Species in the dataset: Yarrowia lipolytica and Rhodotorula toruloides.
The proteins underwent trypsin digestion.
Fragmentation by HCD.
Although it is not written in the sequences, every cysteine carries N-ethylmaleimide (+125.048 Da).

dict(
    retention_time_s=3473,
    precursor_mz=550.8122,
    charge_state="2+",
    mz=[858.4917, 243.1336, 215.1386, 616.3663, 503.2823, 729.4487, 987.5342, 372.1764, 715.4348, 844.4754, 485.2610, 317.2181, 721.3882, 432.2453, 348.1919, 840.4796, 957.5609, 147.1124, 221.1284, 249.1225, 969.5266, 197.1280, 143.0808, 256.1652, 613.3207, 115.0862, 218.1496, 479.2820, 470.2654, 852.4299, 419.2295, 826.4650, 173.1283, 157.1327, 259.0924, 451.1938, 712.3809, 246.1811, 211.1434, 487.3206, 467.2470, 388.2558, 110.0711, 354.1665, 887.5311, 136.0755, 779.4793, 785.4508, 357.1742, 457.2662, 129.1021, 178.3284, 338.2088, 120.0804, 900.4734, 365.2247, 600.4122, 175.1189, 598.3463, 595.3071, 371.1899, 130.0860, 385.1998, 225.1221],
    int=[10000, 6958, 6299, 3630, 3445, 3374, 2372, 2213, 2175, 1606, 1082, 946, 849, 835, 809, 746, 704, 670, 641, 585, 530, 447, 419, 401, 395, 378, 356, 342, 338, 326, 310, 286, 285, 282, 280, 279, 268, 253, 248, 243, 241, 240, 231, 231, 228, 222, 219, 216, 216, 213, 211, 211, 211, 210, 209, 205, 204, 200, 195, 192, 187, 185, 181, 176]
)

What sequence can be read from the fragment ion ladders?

Charge 2+ and m/z 550.8122 put the neutral mass of the precursor at 1099.610 Da.

The y-ion series, read from the C-terminus, with a start of 19.018 (water plus a proton):
y1 147.1124: +128.0946 = K
y2 246.1811: +99.0687 = V
y3 317.2181: +71.0370 = A
y4 432.2453: +115.0272 = D
y5 503.2823: +71.0370 = A
y6 616.3663: +113.0840 = L/I
y7 729.4487: +113.0824 = L/I
y8 858.4917: +129.0430 = E
y9 987.5342: +129.0425 = E
Between the last y ion and the whole peptide (MH+): 113.08 = L/I

b ladder as read from the N-terminus, with a proton (1.007) as the base:
b2 243.1336: +242.1263 = a gap consistent with E + L/I, or K + N
b3 372.1764: +129.0428 = E
b4 485.2610: +113.0846 = L/I
b5 598.3463: +113.0853 = L/I

The spectrum matches LEELIADAVK, whose calculated mass is 1099.612 Da. The steps do not tell L from I, so the letters chosen there are not shown by the ladders.

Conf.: almost certain
Fragment matches: 129.1021 y1-H2O | 130.0860 y1-NH3 | 147.1124 y1 | 215.1386 a2 | 225.1221 b2-H2O | 243.1336 b2 | 246.1811 y2 | 259.0924 int(EE) | 317.2181 y3 | 354.1665 b3-H2O | 357.1742 int(ADAV) | 365.2247 y7^2 | 371.1899 int(IADA) | 372.1764 b3 | 432.2453 y4 | 457.2662 a4 | 467.2470 b4-H2O | 485.2610 b4 | 503.2823 y5 | 598.3463 b5 | 616.3663 y6 | 729.4487 y7 | 840.4796 y8-H2O | 858.4917 y8 | 969.5266 y9-H2O | 987.5342 y9